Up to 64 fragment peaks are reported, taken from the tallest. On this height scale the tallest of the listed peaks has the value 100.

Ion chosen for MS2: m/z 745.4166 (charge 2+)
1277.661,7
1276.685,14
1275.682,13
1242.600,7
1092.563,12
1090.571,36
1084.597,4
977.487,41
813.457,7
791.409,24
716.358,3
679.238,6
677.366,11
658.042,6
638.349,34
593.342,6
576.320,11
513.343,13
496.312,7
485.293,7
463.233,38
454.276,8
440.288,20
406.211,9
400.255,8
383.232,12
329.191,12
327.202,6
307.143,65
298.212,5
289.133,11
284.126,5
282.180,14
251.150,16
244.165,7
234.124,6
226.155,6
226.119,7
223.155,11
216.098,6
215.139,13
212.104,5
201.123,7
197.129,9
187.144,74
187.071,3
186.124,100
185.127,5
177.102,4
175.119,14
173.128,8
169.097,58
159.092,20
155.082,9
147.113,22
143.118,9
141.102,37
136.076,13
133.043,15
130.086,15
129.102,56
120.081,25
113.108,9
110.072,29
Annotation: 147.113 -> y1, 307.143 -> y2, 406.211 -> y3, 463.233 -> y4, 576.320 -> y5, 677.366 -> y6, 791.409 -> y7, 977.487 -> y8, 1090.571 -> y9, 1275.682 -> y10, 638.349 -> y10²⁺, 215.139 -> b2, 400.255 -> b3, 513.343 -> b4, 813.457 -> b6, 129.102 -> y1-H2O, 130.086 -> y1-NH3, 289.133 -> y2-H2O, 197.129 -> b2-H2O, 383.232 -> b3-NH3, 496.312 -> b4-NH3, 187.144 -> a2, 216.098 -> internal NT, 133.043 -> immonium C(cam), 159.092 -> immonium W, 1276.685 -> y10 M+1
Best match: TIK[Carbamidomethyl]LWNTLGVC[Carbamidomethyl]K (0.90)
Modifications: carbamidomethylation on K3 and carbamidomethylation on C11
Calculated monoisotopic mass: 1488.8123 Da
Intensity explained: 53%
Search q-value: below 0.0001
Protein: Small ribosomal subunit protein RACK1 (RACK1, P63244)
Position in protein: 128-139
Order not fixed by the main ion series: T1-I2

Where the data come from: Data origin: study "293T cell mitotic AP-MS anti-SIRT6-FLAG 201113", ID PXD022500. The sample analysed here came from Homo sapiens. Recorded for this sample: strain: HEK293T; material: cells; treatment: paclitaxel (mitotic arrest); time: mitosis; medium: DMEM with 10% fetal bovine serum; extract: anti-FLAG immunoprecipitation, in-gel digest. Peptides were generated by digestion with trypsin. How were the spectra acquired? On Q Exactive HF, using HCD.